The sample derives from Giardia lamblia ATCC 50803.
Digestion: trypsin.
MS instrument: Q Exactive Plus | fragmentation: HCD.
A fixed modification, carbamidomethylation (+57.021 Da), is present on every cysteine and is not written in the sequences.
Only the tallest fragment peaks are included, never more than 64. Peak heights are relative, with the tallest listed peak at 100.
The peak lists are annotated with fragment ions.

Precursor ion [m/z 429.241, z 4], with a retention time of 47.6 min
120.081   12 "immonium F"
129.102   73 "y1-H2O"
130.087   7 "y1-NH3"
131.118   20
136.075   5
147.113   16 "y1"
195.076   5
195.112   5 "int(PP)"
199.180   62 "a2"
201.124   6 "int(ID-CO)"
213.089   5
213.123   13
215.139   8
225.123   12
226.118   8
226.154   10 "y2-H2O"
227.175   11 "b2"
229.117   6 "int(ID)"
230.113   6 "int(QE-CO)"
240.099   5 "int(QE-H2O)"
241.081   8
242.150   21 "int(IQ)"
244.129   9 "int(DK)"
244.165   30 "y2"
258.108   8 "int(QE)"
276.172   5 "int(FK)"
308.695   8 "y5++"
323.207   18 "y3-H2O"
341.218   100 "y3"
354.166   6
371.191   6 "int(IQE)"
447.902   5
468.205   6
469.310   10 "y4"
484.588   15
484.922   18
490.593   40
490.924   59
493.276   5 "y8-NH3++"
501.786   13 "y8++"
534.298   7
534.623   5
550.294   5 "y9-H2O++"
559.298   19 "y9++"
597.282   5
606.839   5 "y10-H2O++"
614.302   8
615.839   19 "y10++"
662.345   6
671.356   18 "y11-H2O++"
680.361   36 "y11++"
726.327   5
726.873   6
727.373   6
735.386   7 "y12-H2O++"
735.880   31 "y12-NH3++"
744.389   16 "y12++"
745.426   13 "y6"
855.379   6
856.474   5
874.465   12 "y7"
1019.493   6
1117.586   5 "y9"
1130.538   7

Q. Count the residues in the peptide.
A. It contains 14 residues.

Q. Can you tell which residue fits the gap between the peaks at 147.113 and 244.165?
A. The observed gap, 97.052, agrees with the residue mass of proline (P), 97.053.

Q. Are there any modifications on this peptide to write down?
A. The answer is no.

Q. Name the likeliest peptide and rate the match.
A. IIQEIDKEEFKPPK (prob. 0.99)